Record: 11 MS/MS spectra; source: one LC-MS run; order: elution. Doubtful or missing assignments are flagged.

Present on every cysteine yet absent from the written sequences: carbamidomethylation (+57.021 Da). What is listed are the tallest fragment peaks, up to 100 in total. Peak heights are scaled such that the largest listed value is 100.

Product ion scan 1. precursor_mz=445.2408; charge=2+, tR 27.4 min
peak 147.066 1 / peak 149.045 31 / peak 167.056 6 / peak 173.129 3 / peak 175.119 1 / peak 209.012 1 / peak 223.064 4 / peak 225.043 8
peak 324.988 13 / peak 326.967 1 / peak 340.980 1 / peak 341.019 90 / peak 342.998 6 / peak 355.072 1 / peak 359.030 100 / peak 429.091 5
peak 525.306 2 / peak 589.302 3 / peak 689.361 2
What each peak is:
| m/z | ion |
|---|---|
| 173.129 | a2 |
| 175.119 | y1 |
| 689.361 | y6 |
Candidates:
1. SLTQTPSR, probability 90%
Intensity explained: 2% | Measured neutral mass: 888.467 Da

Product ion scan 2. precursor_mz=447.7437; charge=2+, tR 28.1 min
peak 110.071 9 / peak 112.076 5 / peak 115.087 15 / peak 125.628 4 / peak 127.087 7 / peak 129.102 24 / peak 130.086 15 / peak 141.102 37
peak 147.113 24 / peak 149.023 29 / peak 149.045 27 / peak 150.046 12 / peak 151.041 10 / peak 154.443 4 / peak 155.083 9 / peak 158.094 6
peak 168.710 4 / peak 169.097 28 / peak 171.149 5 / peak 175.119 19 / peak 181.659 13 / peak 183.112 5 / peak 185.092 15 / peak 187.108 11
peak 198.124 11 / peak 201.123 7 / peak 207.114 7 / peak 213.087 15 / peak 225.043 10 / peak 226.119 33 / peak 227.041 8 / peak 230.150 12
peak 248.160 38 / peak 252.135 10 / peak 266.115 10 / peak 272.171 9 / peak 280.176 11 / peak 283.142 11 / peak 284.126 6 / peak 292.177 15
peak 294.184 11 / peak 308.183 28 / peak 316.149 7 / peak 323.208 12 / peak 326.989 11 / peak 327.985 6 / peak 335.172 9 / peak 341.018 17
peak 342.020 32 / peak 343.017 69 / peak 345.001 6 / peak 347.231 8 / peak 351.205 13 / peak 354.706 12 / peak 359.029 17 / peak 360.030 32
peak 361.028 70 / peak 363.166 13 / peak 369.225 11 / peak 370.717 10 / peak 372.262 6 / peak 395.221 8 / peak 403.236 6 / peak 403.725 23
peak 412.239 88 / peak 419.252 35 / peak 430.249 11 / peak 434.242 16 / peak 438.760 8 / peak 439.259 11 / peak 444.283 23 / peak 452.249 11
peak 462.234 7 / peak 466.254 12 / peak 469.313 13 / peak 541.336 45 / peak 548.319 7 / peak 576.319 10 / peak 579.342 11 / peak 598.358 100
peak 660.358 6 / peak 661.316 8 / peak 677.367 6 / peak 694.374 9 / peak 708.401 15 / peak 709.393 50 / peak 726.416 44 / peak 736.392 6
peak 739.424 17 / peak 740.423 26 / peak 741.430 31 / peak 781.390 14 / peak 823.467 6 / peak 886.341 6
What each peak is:
| m/z | ion |
|---|---|
| 110.071 | H immonium |
| 158.094 | y1-NH3 |
| 175.119 | y1 |
| 183.112 | b2-H2O |
| 201.123 | b2 |
| 272.171 | y2 |
| 316.149 | b3 |
| 466.254 | y4 |
| 579.342 | y5 |
| 694.374 | y6 |
| 781.390 | y7 |
Candidates:
1. LSDLGHPR, probability 90%
Intensity explained: 7% | Measured neutral mass: 893.473 Da

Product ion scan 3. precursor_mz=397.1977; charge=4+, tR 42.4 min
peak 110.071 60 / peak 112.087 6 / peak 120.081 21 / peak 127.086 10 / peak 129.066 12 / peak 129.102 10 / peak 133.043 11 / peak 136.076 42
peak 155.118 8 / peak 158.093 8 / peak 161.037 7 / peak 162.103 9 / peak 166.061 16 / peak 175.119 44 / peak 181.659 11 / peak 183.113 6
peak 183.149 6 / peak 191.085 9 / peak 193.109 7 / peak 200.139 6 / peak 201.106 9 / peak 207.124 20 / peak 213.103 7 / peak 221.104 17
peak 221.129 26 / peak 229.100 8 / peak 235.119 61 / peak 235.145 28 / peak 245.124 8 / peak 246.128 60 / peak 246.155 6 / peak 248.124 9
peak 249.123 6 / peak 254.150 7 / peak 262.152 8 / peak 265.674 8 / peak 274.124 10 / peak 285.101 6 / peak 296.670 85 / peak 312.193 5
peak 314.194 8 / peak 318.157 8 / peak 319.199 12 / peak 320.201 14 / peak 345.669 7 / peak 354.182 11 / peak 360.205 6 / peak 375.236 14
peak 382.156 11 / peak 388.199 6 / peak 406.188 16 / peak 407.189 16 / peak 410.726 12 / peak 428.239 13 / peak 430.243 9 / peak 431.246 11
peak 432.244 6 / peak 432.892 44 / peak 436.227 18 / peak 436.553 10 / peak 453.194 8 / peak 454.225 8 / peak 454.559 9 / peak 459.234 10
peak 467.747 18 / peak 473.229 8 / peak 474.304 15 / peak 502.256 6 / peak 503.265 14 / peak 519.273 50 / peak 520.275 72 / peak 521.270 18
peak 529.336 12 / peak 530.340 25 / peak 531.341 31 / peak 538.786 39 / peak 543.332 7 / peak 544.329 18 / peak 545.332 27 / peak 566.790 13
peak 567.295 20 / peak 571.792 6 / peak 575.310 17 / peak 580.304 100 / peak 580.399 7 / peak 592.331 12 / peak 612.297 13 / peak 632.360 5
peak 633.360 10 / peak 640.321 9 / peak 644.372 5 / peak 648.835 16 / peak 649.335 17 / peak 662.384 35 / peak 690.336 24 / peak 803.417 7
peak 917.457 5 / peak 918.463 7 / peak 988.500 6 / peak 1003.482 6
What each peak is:
| m/z | ion |
|---|---|
| 110.071 | H immonium |
| 112.087 | R-NH3 immonium |
| 120.081 | F immonium |
| 129.066 | b2 |
| 158.093 | y1-NH3 |
| 175.119 | y1 |
| 296.670 | y4++ |
| 314.194 | y2-NH3 |
| 345.669 | y5-NH3++ |
| 354.182 | y5++ |
| 382.156 | PHM[Oxidation] internal |
| 410.726 | y6++ |
| 428.239 | y3-NH3 |
| 453.194 | APHM[Oxidation] internal |
| 454.225 | y11+++ |
| 454.559 | y11+++ 13C |
| 459.234 | y7-NH3++ |
| 467.747 | y7++ |
| 503.265 | y8++ |
| 538.786 | y9++ |
| 575.310 | y4-NH3 |
| 580.304 | y10-CH4SO++ |
| 592.331 | y4 |
| 612.297 | y10++ |
| 690.336 | y5-NH3 |
| 803.417 | y6-NH3 |
| 917.457 | y7-NH3 |
| 988.500 | y8-NH3 |
Candidates:
1. GAPHM[Oxidation]AANLDFNRR, probability 99%
Intensity explained: 35% | Measured neutral mass: 1584.762 Da

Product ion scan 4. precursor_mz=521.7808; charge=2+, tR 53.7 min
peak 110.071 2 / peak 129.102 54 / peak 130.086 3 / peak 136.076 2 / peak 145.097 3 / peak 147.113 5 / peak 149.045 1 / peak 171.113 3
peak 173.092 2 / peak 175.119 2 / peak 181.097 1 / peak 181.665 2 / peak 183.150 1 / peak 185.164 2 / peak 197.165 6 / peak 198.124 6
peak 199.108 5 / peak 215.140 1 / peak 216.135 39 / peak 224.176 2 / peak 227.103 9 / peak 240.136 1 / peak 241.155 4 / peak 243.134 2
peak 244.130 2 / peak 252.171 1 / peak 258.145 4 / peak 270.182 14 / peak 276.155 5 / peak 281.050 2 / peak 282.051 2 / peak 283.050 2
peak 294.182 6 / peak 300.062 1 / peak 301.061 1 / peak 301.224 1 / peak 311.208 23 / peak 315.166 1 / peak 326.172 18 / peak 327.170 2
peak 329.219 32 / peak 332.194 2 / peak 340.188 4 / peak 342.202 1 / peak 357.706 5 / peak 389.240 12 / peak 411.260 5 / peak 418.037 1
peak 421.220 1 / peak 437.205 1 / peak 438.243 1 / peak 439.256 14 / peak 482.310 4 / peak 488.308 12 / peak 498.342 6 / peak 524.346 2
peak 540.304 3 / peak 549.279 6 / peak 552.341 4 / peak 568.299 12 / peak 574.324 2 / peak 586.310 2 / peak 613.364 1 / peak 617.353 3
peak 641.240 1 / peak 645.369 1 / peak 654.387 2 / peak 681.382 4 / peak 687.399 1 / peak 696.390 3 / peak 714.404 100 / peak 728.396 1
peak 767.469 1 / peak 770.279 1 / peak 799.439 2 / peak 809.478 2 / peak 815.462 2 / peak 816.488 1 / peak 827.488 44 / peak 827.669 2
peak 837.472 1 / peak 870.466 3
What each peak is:
| m/z | ion |
|---|---|
| 145.097 | a2 |
| 173.092 | b2 |
| 175.119 | y1 |
| 216.135 | a3 |
| 244.130 | b3 |
| 315.166 | b4 |
| 498.342 | y4 |
| 613.364 | y5 |
| 728.396 | y6 |
| 799.439 | y7 |
| 870.466 | y8 |
Candidates:
1. TAAADDPLIR, probability 90%
Intensity explained: 11% | Measured neutral mass: 1041.547 Da
Likely also present: SKLPEVLEK (2+), giving y1 147.113, y2 276.155, b3 329.219, y3 389.240, y4 488.308, y5 617.353, y6 714.404, b7 767.469, y7 827.488

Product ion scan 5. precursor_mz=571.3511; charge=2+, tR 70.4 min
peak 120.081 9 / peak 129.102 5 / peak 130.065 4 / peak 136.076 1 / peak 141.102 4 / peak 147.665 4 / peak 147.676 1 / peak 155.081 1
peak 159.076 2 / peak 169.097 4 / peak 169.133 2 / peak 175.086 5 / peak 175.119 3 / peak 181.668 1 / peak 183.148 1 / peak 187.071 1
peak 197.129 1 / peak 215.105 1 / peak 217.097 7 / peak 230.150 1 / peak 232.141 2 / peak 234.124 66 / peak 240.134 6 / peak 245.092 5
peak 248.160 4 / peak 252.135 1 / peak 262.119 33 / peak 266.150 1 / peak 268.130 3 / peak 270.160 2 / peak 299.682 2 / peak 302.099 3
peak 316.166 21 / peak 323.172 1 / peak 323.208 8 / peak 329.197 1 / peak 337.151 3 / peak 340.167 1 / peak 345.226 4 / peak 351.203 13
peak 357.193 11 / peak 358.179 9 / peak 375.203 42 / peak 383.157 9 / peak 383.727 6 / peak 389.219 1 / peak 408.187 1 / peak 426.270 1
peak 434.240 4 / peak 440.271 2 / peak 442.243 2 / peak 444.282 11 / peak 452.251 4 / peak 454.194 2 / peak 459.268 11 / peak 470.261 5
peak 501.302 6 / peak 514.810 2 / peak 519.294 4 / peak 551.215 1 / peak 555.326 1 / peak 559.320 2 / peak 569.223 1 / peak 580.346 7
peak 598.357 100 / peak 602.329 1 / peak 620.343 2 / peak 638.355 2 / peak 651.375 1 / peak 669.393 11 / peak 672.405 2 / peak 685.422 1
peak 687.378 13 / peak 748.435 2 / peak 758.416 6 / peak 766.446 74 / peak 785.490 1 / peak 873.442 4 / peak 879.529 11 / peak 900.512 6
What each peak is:
| m/z | ion |
|---|---|
| 175.119 | y1 |
| 232.141 | y2 |
| 514.810 | y9++ |
| 559.320 | y5 |
| 672.405 | y6 |
| 785.490 | y7 |
| 900.512 | y8 |
Candidates:
1. IKDLLIVDGR, probability 70%
2. IKDLVIIDGR, probability 20%
Measured neutral mass: 1140.688 Da
Likely also present: NFLPAPGPVTK (2+), giving y2 248.160, b2 262.119, b3 375.203, y4 444.282, y5 501.302, y6 598.357, y7 669.393, y8 766.446, y9 879.529

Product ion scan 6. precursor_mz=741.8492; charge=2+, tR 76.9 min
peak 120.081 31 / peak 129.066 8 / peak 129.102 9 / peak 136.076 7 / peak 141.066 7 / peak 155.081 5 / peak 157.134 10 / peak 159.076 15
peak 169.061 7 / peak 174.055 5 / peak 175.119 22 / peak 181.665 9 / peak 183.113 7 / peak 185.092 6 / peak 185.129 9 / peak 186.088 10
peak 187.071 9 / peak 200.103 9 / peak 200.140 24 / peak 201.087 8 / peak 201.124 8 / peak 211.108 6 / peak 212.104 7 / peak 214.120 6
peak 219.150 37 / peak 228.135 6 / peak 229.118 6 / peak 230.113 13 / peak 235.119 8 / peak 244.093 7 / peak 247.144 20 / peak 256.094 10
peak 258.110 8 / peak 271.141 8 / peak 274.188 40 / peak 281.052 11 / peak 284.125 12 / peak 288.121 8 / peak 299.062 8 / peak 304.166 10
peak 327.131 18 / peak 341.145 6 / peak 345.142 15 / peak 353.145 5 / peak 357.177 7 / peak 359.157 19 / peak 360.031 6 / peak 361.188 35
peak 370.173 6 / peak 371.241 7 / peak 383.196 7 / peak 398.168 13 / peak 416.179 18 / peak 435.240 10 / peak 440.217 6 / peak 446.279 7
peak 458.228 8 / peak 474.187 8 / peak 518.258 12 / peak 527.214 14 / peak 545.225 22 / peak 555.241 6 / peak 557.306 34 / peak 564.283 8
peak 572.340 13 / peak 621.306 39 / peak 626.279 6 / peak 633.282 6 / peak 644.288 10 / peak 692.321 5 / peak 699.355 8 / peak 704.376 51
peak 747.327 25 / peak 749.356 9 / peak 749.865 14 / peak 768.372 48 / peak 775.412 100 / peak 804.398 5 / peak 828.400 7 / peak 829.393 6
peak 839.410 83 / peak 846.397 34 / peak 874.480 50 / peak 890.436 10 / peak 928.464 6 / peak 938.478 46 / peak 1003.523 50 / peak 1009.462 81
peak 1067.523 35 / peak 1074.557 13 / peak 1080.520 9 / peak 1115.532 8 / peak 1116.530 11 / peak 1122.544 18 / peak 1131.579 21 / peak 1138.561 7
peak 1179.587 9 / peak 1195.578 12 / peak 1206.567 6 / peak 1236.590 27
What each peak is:
| m/z | ion |
|---|---|
| 120.081 | F immonium |
| 159.076 | a2 |
| 169.061 | b2-H2O |
| 175.119 | y1 |
| 187.071 | b2 |
| 212.104 | TGA-H2O internal |
| 230.113 | TGA internal |
| 258.110 | GAE internal |
| 288.121 | b3 |
| 327.131 | b4-H2O |
| 345.142 | b4 |
| 357.177 | GAEV internal |
| 359.157 | TGAE internal |
| 371.241 | y3-CH4SO |
| 398.168 | b5-H2O |
| 416.179 | b5 |
| 435.240 | y3 |
| 527.214 | b6-H2O |
| 545.225 | b6 |
| 557.306 | y5-CH4SO |
| 564.283 | y4 |
| 621.306 | y5 |
| 626.279 | b7-H2O |
| 644.288 | b7 |
| 704.376 | y6-CH4SO |
| 768.372 | y6 |
| 775.412 | y7-CH4SO |
| 839.410 | y7 |
| 874.480 | y8-CH4SO |
| 938.478 | y8 |
| 1003.523 | y9-CH4SO |
| 1067.523 | y9 |
| 1074.557 | y10-CH4SO |
| 1131.579 | y11-CH4SO |
| 1138.561 | y10 |
| 1195.578 | y11 |
Candidates:
1. ADTGAEVAFGELM[Oxidation]R, probability 99%
Intensity explained: 53% | Measured neutral mass: 1481.684 Da

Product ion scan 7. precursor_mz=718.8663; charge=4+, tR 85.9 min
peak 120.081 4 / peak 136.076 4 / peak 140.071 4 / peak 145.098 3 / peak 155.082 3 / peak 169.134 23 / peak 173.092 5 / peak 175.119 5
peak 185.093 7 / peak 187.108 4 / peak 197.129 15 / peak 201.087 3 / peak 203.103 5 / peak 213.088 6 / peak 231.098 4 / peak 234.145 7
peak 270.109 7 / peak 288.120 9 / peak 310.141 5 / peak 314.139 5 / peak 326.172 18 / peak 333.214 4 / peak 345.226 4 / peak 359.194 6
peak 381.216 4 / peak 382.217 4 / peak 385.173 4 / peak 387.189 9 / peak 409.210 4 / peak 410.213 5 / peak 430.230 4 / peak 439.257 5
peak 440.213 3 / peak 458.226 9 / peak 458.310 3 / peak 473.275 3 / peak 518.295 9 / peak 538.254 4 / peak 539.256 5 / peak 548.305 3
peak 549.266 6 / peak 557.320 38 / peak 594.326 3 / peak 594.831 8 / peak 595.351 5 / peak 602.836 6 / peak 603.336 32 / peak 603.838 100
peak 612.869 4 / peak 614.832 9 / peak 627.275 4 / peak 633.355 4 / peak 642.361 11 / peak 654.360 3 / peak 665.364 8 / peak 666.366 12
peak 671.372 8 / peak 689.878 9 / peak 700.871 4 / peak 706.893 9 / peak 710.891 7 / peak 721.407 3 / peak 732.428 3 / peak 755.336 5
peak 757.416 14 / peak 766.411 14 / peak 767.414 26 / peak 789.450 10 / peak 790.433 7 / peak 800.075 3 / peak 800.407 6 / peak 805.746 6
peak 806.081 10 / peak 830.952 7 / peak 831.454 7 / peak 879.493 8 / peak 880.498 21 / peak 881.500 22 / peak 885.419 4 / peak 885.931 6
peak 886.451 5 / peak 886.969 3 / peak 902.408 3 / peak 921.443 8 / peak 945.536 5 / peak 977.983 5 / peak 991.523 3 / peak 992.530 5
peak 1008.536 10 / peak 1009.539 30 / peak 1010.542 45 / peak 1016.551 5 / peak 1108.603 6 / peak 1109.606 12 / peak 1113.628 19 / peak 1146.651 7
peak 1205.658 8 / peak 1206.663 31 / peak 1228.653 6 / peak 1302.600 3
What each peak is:
| m/z | ion |
|---|---|
| 120.081 | F immonium |
| 145.098 | a2 |
| 155.082 | b2-H2O |
| 173.092 | b2 |
| 175.119 | y1 |
| 270.109 | b3-H2O |
| 288.120 | b3 |
| 326.172 | IDP internal |
| 345.226 | y3 |
| 359.194 | a4 |
| 385.173 | APTD internal |
| 387.189 | b4 |
| 430.230 | a5 |
| 440.213 | b5-H2O |
| 458.226 | b5 |
| 458.310 | y4 |
| 473.275 | y9++ |
| 557.320 | y11++ |
| 614.832 | y12++ |
| 671.372 | y13++ |
| 706.893 | y14++ |
| 732.428 | y6 |
| 757.416 | y15++ |
| 789.450 | y7 |
| 805.746 | y24+++ |
| 806.081 | y24+++ 13C |
| 830.952 | y16++ |
| 831.454 | y16++ 13C |
| 945.536 | y9 |
| 1113.628 | y11 |
| 1228.653 | y12 |
Candidates:
1. ATDVAPTDAGGQQFTAIDPAGVGHHIGIR, probability 99%
Intensity explained: 27% | Measured neutral mass: 2871.436 Da
Likely also present: ETPVELTFGQVSK (2+), giving b2 231.098, y2 234.145, y3 333.214, y5 518.295, y6 665.364, y7 766.411, y8 879.493, y9 1008.536

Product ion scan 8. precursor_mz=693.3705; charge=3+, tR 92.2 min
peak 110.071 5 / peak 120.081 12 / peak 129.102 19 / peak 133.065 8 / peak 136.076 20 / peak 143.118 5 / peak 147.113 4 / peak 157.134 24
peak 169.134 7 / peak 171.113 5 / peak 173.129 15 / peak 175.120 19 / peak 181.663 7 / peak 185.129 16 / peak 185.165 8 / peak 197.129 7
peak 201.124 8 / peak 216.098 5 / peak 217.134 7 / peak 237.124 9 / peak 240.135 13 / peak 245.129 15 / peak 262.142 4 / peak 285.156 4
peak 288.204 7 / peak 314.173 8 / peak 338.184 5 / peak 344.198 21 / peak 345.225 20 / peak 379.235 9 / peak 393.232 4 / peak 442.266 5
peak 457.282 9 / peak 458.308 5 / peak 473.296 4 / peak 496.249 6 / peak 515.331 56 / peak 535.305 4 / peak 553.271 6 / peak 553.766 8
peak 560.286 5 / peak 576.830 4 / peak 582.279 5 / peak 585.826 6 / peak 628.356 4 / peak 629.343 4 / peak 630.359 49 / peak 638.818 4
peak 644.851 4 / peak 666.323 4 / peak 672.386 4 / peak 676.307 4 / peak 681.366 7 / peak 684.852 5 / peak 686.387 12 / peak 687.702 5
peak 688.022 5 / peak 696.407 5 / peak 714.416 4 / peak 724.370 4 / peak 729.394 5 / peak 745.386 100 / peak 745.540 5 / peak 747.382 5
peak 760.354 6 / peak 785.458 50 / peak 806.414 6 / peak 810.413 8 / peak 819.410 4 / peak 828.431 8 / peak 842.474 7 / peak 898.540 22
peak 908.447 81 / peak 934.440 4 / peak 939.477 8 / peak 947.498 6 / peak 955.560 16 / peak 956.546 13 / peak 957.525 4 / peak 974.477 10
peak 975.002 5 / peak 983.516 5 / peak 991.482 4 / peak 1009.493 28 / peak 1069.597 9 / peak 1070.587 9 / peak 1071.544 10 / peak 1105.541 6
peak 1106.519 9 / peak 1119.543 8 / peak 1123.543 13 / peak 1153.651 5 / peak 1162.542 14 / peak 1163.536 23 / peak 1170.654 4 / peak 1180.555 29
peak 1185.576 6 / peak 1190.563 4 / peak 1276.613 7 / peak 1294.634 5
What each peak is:
| m/z | ion |
|---|---|
| 120.081 | F immonium |
| 136.076 | Y immonium |
| 143.118 | LG-CO internal |
| 157.134 | a2 |
| 171.113 | LG internal |
| 175.120 | y1 |
| 185.129 | b2 |
| 216.098 | NT internal |
| 217.134 | PF-CO internal |
| 245.129 | PF internal |
| 285.156 | LGN internal |
| 288.204 | y2 |
| 314.173 | b3 |
| 344.198 | PFV internal |
| 345.225 | y3 |
| 393.232 | b7++ |
| 442.266 | b4 |
| 457.282 | PFVL internal |
| 458.308 | y4 |
| 496.249 | y9-H2O++ |
| 515.331 | y5 |
| 535.305 | b10++ |
| 553.271 | y10-H2O++ |
| 553.766 | y10-NH3++ |
| 576.830 | b11-H2O++ |
| 585.826 | b11++ |
| 630.359 | y6 |
| 638.818 | y12-NH3++ |
| 686.387 | b6 |
| 687.702 | precursor-NH3+++ |
| 745.386 | y7 |
| 785.458 | b7 |
| 810.413 | y15-NH3++ |
| 898.540 | b8 |
| 908.447 | y8 |
| 947.498 | y17++ |
| 955.560 | b9 |
| 991.482 | y9-H2O |
| 1009.493 | y9 |
| 1069.597 | b10 |
| 1105.541 | y10-H2O |
| 1106.519 | y10-NH3 |
| 1123.543 | y10 |
| 1162.542 | y11-H2O |
| 1163.536 | y11-NH3 |
| 1170.654 | b11 |
| 1180.555 | y11 |
| 1276.613 | y12-NH3 |
Candidates:
1. LAEKPFVLGNTYDDGLGIR, probability 99%
Intensity explained: 70% | Measured neutral mass: 2077.090 Da

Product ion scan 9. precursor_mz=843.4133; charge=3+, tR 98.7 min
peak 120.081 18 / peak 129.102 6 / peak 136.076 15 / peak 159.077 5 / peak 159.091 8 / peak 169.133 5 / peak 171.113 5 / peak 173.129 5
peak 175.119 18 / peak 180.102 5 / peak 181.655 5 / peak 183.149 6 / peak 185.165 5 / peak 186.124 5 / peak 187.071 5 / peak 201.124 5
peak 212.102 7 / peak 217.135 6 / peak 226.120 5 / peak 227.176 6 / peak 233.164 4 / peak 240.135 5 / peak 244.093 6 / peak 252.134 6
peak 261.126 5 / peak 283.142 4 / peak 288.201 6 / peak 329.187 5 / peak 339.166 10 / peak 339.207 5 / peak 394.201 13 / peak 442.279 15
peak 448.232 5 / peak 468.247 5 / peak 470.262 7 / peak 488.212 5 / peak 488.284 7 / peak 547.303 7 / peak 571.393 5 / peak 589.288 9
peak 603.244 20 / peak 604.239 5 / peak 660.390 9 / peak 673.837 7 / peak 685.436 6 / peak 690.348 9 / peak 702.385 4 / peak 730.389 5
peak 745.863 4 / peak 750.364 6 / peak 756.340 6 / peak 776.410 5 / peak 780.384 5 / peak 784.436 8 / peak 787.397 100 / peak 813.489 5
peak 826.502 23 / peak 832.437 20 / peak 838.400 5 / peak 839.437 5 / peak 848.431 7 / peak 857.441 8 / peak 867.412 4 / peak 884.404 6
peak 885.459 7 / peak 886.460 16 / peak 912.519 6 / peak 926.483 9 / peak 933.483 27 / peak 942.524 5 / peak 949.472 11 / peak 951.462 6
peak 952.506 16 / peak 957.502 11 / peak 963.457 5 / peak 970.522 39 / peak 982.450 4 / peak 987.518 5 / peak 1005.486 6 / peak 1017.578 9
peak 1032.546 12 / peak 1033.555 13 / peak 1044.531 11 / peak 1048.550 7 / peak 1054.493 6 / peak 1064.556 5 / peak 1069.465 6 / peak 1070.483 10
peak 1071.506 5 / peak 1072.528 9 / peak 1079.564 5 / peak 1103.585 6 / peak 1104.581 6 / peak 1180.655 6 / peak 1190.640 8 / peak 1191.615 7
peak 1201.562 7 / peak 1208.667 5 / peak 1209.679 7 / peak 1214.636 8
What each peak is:
| m/z | ion |
|---|---|
| 120.081 | F immonium |
| 136.076 | Y immonium |
| 175.119 | y1 |
| 261.126 | b2 |
| 448.232 | y4 |
| 547.303 | y5 |
| 660.390 | y6 |
| 730.389 | y15++ |
| 756.340 | b6 |
| 832.437 | y8 |
| 884.404 | b8 |
| 933.483 | y9 |
| 1005.486 | b11-CH4SO |
| 1032.546 | y10 |
| 1033.555 | y10 13C |
| 1069.465 | b11 |
| 1103.585 | y11 |
| 1104.581 | y11 13C |
| 1190.640 | y12 |
Candidates:
1. LM[Oxidation]FYGQGAGGAPTASAVTGDLVMAAR, probability 99%
Intensity explained: 22% | Measured neutral mass: 2527.218 Da
Likely also present: EELDRLTLPFNEDAVPSDAELR (3+), giving y2 288.201, y4 488.284, y6 690.348, y7 787.397, b7 857.441, y8 886.460, y9 957.502, b8 970.522, y10 1072.528, b10 1214.636

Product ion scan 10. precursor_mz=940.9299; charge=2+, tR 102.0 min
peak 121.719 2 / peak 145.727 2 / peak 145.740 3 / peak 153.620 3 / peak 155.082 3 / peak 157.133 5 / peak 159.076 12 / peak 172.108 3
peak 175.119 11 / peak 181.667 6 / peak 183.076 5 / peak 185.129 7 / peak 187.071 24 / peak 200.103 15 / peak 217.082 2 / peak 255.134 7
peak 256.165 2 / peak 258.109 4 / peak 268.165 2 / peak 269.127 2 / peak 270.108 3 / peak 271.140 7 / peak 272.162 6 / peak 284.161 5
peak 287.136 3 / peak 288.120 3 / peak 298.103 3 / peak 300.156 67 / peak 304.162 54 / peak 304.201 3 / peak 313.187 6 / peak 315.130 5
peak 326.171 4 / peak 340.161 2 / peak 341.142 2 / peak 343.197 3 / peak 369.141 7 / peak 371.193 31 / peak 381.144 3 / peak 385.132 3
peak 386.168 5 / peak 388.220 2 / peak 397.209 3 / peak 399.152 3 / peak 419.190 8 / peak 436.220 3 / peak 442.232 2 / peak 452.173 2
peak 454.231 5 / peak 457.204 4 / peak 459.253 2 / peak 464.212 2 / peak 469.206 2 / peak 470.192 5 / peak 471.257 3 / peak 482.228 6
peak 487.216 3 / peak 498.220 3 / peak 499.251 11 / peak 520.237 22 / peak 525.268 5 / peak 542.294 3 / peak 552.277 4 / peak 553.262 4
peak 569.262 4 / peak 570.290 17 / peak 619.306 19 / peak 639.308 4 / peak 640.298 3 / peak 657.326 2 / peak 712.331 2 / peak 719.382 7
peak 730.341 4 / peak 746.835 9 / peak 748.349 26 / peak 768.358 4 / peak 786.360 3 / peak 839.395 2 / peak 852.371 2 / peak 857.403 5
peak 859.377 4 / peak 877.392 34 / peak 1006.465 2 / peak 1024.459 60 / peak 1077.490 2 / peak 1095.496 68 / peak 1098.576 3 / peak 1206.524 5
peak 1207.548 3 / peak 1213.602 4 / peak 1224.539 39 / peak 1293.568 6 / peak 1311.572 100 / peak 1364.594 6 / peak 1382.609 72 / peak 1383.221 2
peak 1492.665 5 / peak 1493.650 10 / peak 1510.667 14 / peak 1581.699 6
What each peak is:
| m/z | ion |
|---|---|
| 157.133 | AL-CO internal |
| 159.076 | a2 |
| 172.108 | AQ-CO internal |
| 175.119 | y1 |
| 185.129 | AL internal |
| 187.071 | b2 |
| 200.103 | AQ internal |
| 217.082 | SE internal |
| 256.165 | ALA internal |
| 270.108 | ASE-H2O internal |
| 271.140 | AQA internal |
| 272.162 | a3 |
| 287.136 | y2-NH3 |
| 288.120 | ASE internal |
| 300.156 | b3 |
| 304.162 | y2 |
| 313.187 | LAQ internal |
| 343.197 | a4 |
| 371.193 | b4 |
| 419.190 | y3 |
| 471.257 | a5 |
| 482.228 | b5-NH3 |
| 499.251 | b5 |
| 520.237 | y4 |
| 542.294 | a6 |
| 552.277 | b6-H2O |
| 553.262 | b6-NH3 |
| 570.290 | b6 |
| 619.306 | y5 |
| 639.308 | b7-H2O |
| 640.298 | b7-NH3 |
| 657.326 | b7 |
| 730.341 | y6-H2O |
| 746.835 | y13-H2O++ |
| 748.349 | y6 |
| 768.358 | b8-H2O |
| 786.360 | b8 |
| 839.395 | b9-H2O |
| 857.403 | b9 |
| 859.377 | y7-H2O |
| 877.392 | y7 |
| 1024.459 | y8 |
| 1077.490 | y9-H2O |
| 1095.496 | y9 |
| 1206.524 | y10-H2O |
| 1224.539 | y10 |
| 1293.568 | y11-H2O |
| 1311.572 | y11 |
| 1364.594 | y12-H2O |
| 1382.609 | y12 |
| 1492.665 | y13-H2O |
| 1493.650 | y13-NH3 |
| 1510.667 | y13 |
| 1581.699 | y14 |
Candidates:
1. DALAQASEAFEEVTDER, probability 99%
Intensity explained: 85% | Measured neutral mass: 1879.845 Da

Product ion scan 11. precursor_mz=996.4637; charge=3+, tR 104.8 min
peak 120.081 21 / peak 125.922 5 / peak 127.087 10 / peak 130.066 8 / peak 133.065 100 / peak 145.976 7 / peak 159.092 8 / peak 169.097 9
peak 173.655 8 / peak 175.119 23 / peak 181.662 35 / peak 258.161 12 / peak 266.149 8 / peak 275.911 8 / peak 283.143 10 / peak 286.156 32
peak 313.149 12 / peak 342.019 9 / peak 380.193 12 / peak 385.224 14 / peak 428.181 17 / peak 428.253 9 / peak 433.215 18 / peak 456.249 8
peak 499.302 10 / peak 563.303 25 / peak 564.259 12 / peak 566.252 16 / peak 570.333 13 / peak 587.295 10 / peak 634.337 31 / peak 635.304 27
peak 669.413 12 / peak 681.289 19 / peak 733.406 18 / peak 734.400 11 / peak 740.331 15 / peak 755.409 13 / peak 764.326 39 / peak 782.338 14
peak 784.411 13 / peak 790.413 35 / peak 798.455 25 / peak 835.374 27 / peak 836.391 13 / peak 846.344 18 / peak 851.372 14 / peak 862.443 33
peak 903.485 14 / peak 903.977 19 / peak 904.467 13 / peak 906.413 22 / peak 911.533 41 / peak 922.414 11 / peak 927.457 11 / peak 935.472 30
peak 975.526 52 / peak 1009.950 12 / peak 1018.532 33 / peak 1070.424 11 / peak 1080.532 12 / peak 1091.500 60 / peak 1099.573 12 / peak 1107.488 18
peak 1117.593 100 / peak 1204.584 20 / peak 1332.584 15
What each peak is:
| m/z | ion |
|---|---|
| 159.092 | W immonium |
| 175.119 | y1 |
| 258.161 | a2 |
| 286.156 | b2 |
| 313.149 | PTN internal |
| 385.224 | b3 |
| 428.181 | PGASD internal |
| 433.215 | y4 |
| 564.259 | y5 |
| 635.304 | y6 |
| 764.326 | y7 |
| 835.374 | y8 |
| 906.413 | y9 |
| 1091.500 | y11 |
| 1204.584 | y12 |
Candidates:
1. VWVWSPTNPGASDPAAM[Oxidation]IGQAAEAMGNSR, probability 90%
Intensity explained: 25% | Measured neutral mass: 2986.369 Da

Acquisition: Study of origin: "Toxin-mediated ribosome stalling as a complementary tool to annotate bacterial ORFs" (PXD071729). Sample: Mycobacterium tuberculosis H37Rv. The sample was digested using trypsin. Instrument | Orbitrap Eclipse.